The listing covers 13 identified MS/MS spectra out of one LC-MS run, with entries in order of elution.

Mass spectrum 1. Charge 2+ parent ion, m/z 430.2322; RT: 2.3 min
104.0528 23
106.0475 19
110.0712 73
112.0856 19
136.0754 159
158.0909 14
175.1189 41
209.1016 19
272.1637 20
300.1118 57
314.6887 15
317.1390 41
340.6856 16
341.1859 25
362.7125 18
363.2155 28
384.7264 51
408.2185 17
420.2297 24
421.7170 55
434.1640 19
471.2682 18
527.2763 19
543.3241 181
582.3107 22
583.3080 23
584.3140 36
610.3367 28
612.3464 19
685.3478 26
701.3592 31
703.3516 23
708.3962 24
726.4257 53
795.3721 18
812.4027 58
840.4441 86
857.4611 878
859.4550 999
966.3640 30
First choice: C[Carbamidomethyl]RPLTGR
P(correct): 0.90
Annotated peaks: 175.1189 [y1]; 543.3241 [y5]; 272.1637 [y5++]; 317.1390 [b2]; 527.2763 [b4]; 685.3478 [b6]; 158.0909 [y1-NH3]; 300.1118 [b2-NH3]; 421.7170 [precursor-NH3++]; 859.4550 [precursor]; 112.0856 [imm R-NH3]

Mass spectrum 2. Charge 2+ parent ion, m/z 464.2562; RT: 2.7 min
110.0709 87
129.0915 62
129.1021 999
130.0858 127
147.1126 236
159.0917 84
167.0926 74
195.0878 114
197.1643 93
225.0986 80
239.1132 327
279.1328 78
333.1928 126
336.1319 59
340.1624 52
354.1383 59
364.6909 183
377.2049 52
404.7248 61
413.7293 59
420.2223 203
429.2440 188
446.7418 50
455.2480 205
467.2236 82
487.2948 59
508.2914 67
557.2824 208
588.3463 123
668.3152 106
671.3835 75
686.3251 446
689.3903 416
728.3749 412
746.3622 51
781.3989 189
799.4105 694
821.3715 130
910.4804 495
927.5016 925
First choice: KLEHSWK
P(correct): 0.99
Annotated peaks: 147.1126 [y1]; 333.1928 [y2]; 420.2223 [y3]; 557.2824 [y4]; 686.3251 [y5]; 799.4105 [y6]; 508.2914 [b4]; 781.3989 [b6]; 129.1021 [y1-H2O]; 130.0858 [y1-NH3]; 668.3152 [y5-H2O]; 455.2480 [precursor-H2O++]; 927.5016 [precursor]; 336.1319 [int. EHS-H2O]; 354.1383 [int. EHS]; 467.2236 [int. LEHS]; 110.0709 [imm H]; 159.0917 [imm W]

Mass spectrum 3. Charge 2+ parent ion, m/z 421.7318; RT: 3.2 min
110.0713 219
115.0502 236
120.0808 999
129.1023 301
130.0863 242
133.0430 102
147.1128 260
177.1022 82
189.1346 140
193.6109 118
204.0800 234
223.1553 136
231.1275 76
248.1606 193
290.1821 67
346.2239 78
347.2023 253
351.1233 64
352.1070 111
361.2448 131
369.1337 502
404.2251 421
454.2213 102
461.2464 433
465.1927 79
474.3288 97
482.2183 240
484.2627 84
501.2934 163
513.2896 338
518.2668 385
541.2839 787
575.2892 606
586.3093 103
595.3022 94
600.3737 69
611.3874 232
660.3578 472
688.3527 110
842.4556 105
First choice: C[Carbamidomethyl]AHILTK
P(correct): 0.99
Annotated peaks: 147.1128 [y1]; 248.1606 [y2]; 361.2448 [y3]; 474.3288 [y4]; 611.3874 [y5]; 369.1337 [b3]; 482.2183 [b4]; 595.3022 [b5]; 129.1023 [y1-H2O]; 130.0863 [y1-NH3]; 351.1233 [b3-H2O]; 133.0430 [a1]; 204.0800 [a2]; 454.2213 [a4]; 842.4556 [precursor]; 110.0713 [imm H]

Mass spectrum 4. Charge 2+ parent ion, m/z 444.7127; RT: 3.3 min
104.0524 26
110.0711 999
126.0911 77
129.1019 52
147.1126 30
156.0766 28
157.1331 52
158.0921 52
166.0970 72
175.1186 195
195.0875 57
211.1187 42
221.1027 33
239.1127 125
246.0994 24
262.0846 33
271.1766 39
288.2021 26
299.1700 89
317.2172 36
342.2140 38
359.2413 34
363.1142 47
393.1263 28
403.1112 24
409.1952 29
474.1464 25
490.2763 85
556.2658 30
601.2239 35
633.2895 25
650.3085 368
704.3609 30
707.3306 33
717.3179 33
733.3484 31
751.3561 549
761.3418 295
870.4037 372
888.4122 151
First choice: HTC[Carbamidomethyl]MALR
P(correct): 0.99
Annotated peaks: 175.1186 [y1]; 288.2021 [y2]; 359.2413 [y3]; 490.2763 [y4]; 650.3085 [y5]; 751.3561 [y6]; 239.1127 [b2]; 601.2239 [b5]; 158.0921 [y1-NH3]; 271.1766 [y2-NH3]; 342.2140 [y3-NH3]; 633.2895 [y5-NH3]; 733.3484 [y6-H2O]; 221.1027 [b2-H2O]; 211.1187 [a2]; 888.4122 [precursor]; 262.0846 [int. TC[Carbamidomethyl]]; 363.1142 [int. C[Carbamidomethyl]MA]; 393.1263 [int. TC[Carbamidomethyl]M]; 104.0524 [imm M]; 110.0711 [imm H]

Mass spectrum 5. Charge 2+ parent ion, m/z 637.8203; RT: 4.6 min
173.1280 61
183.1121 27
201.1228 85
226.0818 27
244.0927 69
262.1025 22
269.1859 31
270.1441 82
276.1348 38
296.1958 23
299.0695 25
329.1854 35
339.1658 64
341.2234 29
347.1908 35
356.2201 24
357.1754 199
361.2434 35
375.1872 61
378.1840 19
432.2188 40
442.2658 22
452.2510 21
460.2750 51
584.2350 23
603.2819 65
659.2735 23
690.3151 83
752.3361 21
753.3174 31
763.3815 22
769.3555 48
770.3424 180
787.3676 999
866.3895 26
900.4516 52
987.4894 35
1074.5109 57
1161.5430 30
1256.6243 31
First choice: ISSSLPSGNNNGK
P(correct): 0.99
Annotated peaks: 432.2188 [y4]; 603.2819 [y6]; 690.3151 [y7]; 787.3676 [y8]; 900.4516 [y9]; 987.4894 [y10]; 1074.5109 [y11]; 1161.5430 [y12]; 201.1228 [b2]; 375.1872 [b4]; 769.3555 [y8-H2O]; 770.3424 [y8-NH3]; 183.1121 [b2-H2O]; 270.1441 [b3-H2O]; 357.1754 [b4-H2O]; 173.1280 [a2]; 347.1908 [a4]; 244.0927 [int. SSS-H2O]; 262.1025 [int. SSS]

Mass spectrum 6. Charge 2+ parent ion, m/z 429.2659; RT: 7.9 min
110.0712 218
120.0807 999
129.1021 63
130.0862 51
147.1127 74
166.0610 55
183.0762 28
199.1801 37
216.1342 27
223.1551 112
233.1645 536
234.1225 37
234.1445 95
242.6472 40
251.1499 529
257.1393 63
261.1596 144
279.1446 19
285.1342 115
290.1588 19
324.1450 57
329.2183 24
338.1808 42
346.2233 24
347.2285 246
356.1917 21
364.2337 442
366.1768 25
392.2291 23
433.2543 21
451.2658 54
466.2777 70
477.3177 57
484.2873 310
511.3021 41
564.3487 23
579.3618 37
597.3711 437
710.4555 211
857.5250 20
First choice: FLIHLSK
P(correct): 0.99
Annotated peaks: 147.1127 [y1]; 234.1445 [y2]; 347.2285 [y3]; 484.2873 [y4]; 242.6472 [y4++]; 597.3711 [y5]; 710.4555 [y6]; 261.1596 [b2]; 511.3021 [b4]; 129.1021 [y1-H2O]; 130.0862 [y1-NH3]; 216.1342 [y2-H2O]; 329.2183 [y3-H2O]; 466.2777 [y4-H2O]; 579.3618 [y5-H2O]; 233.1645 [a2]; 857.5250 [precursor]; 223.1551 [int. IH-CO]; 251.1499 [int. IH]; 338.1808 [int. HLS]; 364.2337 [int. LIH]; 451.2658 [int. IHLS]; 477.3177 [int. LIHL]; 110.0712 [imm H]; 120.0807 [imm F]

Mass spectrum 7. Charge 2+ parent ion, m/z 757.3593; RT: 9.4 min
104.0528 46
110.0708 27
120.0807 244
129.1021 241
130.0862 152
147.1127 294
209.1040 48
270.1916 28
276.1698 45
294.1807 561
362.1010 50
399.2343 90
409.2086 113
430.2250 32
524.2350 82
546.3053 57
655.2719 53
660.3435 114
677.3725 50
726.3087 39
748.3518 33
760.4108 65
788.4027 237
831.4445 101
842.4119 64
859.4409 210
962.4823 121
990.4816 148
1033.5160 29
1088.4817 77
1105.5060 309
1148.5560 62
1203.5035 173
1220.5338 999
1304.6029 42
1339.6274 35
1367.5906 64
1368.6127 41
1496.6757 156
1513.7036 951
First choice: RLEFNQAMDDFK
P(correct): 0.99
Annotated peaks: 147.1127 [y1]; 294.1807 [y2]; 409.2086 [y3]; 524.2350 [y4]; 655.2719 [y5]; 726.3087 [y6]; 270.1916 [b2]; 399.2343 [b3]; 546.3053 [b4]; 660.3435 [b5]; 788.4027 [b6]; 859.4409 [b7]; 430.2250 [b7++]; 990.4816 [b8]; 1105.5060 [b9]; 1220.5338 [b10]; 1367.5906 [b11]; 129.1021 [y1-H2O]; 130.0862 [y1-NH3]; 276.1698 [y2-H2O]; 842.4119 [b7-NH3]; 1088.4817 [b9-NH3]; 1203.5035 [b10-NH3]; 760.4108 [a6]; 831.4445 [a7]; 962.4823 [a8]; 748.3518 [precursor-H2O++]; 1513.7036 [precursor]; 362.1010 [int. MDD]; 104.0528 [imm M]; 120.0807 [imm F]

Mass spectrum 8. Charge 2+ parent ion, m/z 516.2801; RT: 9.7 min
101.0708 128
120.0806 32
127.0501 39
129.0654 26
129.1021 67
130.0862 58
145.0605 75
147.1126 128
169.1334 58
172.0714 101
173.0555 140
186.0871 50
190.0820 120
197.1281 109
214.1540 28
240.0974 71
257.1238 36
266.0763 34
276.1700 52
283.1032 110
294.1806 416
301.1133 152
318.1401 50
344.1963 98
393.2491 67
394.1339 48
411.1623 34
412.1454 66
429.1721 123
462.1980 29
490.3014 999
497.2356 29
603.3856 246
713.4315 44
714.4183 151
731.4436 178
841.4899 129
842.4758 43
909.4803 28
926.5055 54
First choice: DGQQIPVFK
P(correct): 0.99
Annotated peaks: 147.1126 [y1]; 294.1806 [y2]; 393.2491 [y3]; 490.3014 [y4]; 603.3856 [y5]; 731.4436 [y6]; 173.0555 [b2]; 301.1133 [b3]; 429.1721 [b4]; 129.1021 [y1-H2O]; 130.0862 [y1-NH3]; 276.1700 [y2-H2O]; 714.4183 [y6-NH3]; 842.4758 [y7-NH3]; 283.1032 [b3-H2O]; 411.1623 [b4-H2O]; 412.1454 [b4-NH3]; 145.0605 [a2]; 169.1334 [int. PV-CO]; 186.0871 [int. GQ]; 197.1281 [int. PV]; 257.1238 [int. QQ]; 344.1963 [int. PVF]; 101.0708 [imm Q]; 120.0806 [imm F]

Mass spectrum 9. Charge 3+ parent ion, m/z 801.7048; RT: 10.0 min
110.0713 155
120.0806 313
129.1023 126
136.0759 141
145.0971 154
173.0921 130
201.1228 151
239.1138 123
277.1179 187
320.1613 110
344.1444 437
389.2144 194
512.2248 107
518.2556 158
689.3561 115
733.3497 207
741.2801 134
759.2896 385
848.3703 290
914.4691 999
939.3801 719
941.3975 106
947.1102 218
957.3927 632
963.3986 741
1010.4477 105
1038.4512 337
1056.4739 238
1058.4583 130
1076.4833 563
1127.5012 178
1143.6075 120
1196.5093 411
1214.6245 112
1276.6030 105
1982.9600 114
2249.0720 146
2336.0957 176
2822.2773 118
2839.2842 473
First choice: THLC[Carbamidomethyl]C[Carbamidomethyl]SPTVASLLDDSQENQK
P(correct): 0.99
Annotated peaks: 389.2144 [y3]; 518.2556 [y4]; 733.3497 [y6]; 848.3703 [y7]; 963.3986 [y8]; 1076.4833 [y9]; 1276.6030 [y11]; 239.1138 [b2]; 512.2248 [b4]; 759.2896 [b6]; 957.3927 [b8]; 1056.4739 [b9]; 1127.5012 [b10]; 129.1023 [y1-H2O]; 741.2801 [b6-H2O]; 939.3801 [b8-H2O]; 1038.4512 [b9-H2O]; 1196.5093 [b11-H2O]; 201.1228 [int. TV]; 344.1444 [int. LDD]; 110.0713 [imm H]

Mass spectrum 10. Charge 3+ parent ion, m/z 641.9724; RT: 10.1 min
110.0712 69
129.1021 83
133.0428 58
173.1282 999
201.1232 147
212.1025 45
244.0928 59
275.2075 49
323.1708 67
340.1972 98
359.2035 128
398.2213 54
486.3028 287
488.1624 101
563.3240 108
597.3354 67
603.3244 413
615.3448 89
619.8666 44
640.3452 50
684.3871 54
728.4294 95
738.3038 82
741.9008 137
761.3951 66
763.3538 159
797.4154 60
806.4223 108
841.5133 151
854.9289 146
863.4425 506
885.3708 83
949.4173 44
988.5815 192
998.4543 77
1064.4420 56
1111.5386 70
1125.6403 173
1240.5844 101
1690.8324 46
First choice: QHPLLDGVDGEC[Carbamidomethyl]PFPSR
P(correct): 0.90
Annotated peaks: 359.2035 [y3]; 603.3244 [y5]; 763.3538 [y6]; 949.4173 [y8]; 1064.4420 [y9]; 761.3951 [b7]; 110.0712 [imm H]; 133.0428 [imm C(cam)]

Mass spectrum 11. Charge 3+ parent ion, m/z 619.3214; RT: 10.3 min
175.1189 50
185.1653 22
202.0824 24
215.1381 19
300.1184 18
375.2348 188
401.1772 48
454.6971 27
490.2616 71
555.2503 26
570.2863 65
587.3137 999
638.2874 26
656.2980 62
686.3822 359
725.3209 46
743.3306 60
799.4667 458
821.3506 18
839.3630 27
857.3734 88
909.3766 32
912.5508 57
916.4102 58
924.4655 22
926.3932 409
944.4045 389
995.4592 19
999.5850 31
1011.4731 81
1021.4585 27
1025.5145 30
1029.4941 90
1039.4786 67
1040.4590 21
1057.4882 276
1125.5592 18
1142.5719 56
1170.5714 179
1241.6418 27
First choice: DREPGTSNSLLVPDSLR
P(correct): 0.99
Annotated peaks: 175.1189 [y1]; 375.2348 [y3]; 490.2616 [y4]; 587.3137 [y5]; 686.3822 [y6]; 799.4667 [y7]; 912.5508 [y8]; 999.5850 [y9]; 401.1772 [b3]; 555.2503 [b5]; 656.2980 [b6]; 743.3306 [b7]; 857.3734 [b8]; 944.4045 [b9]; 1057.4882 [b10]; 1170.5714 [b11]; 570.2863 [y5-NH3]; 638.2874 [b6-H2O]; 725.3209 [b7-H2O]; 839.3630 [b8-H2O]; 926.3932 [b9-H2O]; 1039.4786 [b10-H2O]; 1040.4590 [b10-NH3]; 916.4102 [a9]; 1029.4941 [a10]; 1142.5719 [a11]; 202.0824 [int. SN]; 300.1184 [int. PDS]

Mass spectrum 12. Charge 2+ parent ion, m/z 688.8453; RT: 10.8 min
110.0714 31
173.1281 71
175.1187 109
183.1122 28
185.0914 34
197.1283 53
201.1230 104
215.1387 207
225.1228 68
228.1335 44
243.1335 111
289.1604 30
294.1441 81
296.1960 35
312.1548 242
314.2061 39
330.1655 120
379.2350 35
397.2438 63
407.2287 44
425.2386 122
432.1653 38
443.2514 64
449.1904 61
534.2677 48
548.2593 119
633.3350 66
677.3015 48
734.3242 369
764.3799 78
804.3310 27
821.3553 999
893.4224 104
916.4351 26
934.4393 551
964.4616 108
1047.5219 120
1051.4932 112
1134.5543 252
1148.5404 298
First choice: ELSLLSGEVC[Carbamidomethyl]NR
P(correct): 0.99
Annotated peaks: 175.1187 [y1]; 289.1604 [y2]; 449.1904 [y3]; 548.2593 [y4]; 677.3015 [y5]; 734.3242 [y6]; 821.3553 [y7]; 934.4393 [y8]; 1047.5219 [y9]; 1134.5543 [y10]; 243.1335 [b2]; 330.1655 [b3]; 443.2514 [b4]; 432.1653 [y3-NH3]; 804.3310 [y7-NH3]; 916.4351 [y8-H2O]; 225.1228 [b2-H2O]; 312.1548 [b3-H2O]; 425.2386 [b4-H2O]; 215.1387 [a2]; 173.1281 [int. LS-CO]; 183.1122 [int. LS-H2O]; 201.1230 [int. LS]; 296.1960 [int. LSL-H2O]; 314.2061 [int. LSL]

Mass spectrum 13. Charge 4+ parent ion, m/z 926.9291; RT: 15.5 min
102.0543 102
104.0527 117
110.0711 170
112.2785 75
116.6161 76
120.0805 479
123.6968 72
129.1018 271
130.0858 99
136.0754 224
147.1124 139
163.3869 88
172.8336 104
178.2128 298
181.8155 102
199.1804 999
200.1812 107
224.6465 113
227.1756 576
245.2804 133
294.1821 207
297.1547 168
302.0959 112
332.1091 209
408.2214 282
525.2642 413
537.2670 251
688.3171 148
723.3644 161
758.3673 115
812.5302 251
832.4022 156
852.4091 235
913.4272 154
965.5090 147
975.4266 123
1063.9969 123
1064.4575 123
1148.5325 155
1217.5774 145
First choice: ILTDDFADKEGLEMGDEYFANLDHIESVENFK
P(correct): 0.90
Annotated peaks: 147.1124 [y1]; 294.1821 [y2]; 408.2214 [y3]; 537.2670 [y4]; 723.3644 [y6]; 852.4091 [y7]; 965.5090 [y8]; 1217.5774 [y10]; 758.3673 [y13++]; 913.4272 [y15++]; 1063.9969 [y18++]; 227.1756 [b2]; 1148.5325 [b10]; 129.1018 [y1-H2O]; 130.0858 [y1-NH3]; 199.1804 [a2]; 302.0959 [int. GDE]; 332.1091 [int. TDD]; 102.0543 [imm E]; 104.0527 [imm M]; 110.0711 [imm H]; 120.0805 [imm F]; 136.0754 [imm Y]; 200.1812 [a2 13C]

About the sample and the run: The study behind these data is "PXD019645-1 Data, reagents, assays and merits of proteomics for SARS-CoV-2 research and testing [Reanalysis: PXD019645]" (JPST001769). Peptides were generated by digestion with trypsin. Data were collected on Orbitrap Fusion Lumos.